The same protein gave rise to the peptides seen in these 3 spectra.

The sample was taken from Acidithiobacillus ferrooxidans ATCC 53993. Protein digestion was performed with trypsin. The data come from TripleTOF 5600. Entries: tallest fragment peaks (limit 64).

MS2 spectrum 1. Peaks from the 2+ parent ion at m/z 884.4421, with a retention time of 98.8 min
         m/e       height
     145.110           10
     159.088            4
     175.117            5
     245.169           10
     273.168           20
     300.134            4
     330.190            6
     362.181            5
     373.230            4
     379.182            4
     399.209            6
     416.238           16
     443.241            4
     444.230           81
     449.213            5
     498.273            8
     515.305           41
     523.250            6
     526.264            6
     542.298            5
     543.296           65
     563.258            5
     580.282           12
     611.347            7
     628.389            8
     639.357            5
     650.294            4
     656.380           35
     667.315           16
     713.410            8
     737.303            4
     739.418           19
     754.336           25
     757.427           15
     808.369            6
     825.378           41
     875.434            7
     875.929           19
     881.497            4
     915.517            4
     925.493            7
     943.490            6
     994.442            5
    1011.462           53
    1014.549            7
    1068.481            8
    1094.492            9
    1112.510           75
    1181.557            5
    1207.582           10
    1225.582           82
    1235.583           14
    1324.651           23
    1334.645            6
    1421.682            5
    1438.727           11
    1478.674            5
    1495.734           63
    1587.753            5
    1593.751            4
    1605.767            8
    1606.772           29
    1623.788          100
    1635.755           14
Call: [iTRAQ4plex]-QGNVLTWASSGGSGFR - confident
What each peak is:
y12+ 1225.582
b3+ 444.230
y11+ 1112.510
b4+ 543.296
y15+ 1495.734
y10+ 1011.462
y9+ 825.378
a4+ 515.305
b5+ 656.380
y8+ 754.336
y13+ 1324.651
b1+ 273.168
precursor-NH3++ 875.929
b6-H2O+ 739.418
y7+ 667.315
a3+ 416.238
b6+ 757.427
y6+ 580.282
y14+ 1438.727
a1+ 245.169
y12-H2O+ 1207.582
intact tag 145.110
y11-H2O+ 1094.492
a5+ 628.389
b8+ 1014.549
b7-H2O+ 925.493
precursor-H2O++ 875.434
y9-NH3+ 808.369
b4-NH3+ 526.264
b2+ 330.190
y14-NH3+ 1421.682
y1+ 175.117
y6-NH3+ 563.258
b5-NH3+ 639.357
y3-NH3+ 362.181
y4-NH3+ 449.213
y10-NH3+ 994.442
y15-NH3+ 1478.674
b15+ 1593.751
y7-NH3+ 650.294

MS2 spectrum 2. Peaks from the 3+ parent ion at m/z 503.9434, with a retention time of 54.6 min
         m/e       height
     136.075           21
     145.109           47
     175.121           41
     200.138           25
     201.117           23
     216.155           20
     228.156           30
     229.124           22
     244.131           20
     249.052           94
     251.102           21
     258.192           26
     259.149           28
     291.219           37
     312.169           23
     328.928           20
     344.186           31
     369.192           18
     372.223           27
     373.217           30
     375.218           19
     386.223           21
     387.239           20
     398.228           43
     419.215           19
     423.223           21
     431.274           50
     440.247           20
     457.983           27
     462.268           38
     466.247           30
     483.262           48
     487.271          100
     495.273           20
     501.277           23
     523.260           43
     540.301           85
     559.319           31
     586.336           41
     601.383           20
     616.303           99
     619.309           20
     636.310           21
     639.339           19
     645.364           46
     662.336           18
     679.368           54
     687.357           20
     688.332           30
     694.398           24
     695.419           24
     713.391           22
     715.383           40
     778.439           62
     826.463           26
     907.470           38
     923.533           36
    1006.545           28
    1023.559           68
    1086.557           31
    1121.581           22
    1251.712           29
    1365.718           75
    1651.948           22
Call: [iTRAQ4plex]-NLDVEVRGPGPGR - confident
What each peak is:
b3+ 487.271
y10+ 1023.559
y8-NH3+ 778.439
y7-NH3+ 679.368
y5+ 483.262
intact tag 145.109
y8++ 398.228
y6-NH3+ 523.260
y1+ 175.121
b4+ 586.336
b5+ 715.383
y9-NH3+ 907.470
y5-NH3+ 466.247
b1+ 259.149
y10-NH3+ 1006.545
y3-NH3+ 312.169
y11-NH3+ 1121.581
y4-NH3+ 369.192

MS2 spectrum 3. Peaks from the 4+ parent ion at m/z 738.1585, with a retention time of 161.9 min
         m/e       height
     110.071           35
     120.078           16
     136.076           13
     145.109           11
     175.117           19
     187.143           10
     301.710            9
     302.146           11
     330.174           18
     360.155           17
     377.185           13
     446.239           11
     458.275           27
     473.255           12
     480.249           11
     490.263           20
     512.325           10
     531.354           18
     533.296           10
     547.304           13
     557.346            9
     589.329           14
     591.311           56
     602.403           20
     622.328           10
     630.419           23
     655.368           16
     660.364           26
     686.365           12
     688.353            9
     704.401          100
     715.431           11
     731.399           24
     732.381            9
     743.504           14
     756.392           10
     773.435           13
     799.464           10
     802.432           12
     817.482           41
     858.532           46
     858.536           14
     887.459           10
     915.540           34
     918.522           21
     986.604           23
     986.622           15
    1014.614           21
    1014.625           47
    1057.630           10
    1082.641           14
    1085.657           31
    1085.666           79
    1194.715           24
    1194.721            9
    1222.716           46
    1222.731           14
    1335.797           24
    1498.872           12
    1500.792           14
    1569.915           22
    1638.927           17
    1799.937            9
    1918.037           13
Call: [iTRAQ4plex]-K[iTRAQ4plex]NVLDGVAHIYASFNNTIITISDR - confident
What each peak is:
y6+ 704.401
y5+ 591.311
b5+ 858.532
b9+ 1222.716
y7+ 817.482
Imm-H 110.071
b6+ 915.540
b8+ 1085.657
b6++ 458.275
b10+ 1335.797
b3+ 630.419
b12+ 1569.915
y8+ 918.522
b7+ 1014.614
y4+ 490.263
y1+ 175.117
b2+ 531.354
y3-NH3+ 360.155
b13-H2O+ 1638.927
Imm-F 120.078
a7+ 986.622
b4+ 743.504
b15+ 1918.037
Imm-Y 136.076
y3+ 377.185
b11+ 1498.872
intact tag 145.109
y7-H2O+ 799.464
y16+++ 622.328
a9+ 1194.721

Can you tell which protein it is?
Small ribosomal subunit protein uS11 (rpsK, A0A2W1K8A7).

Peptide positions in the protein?
KNVLDGVAHIYASFNNTIITISDR (16-39), QGNVLTWASSGGSGFR (40-55), NLDVEVRGPGPGR (83-95).

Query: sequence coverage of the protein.
53 of 131 residues (40%).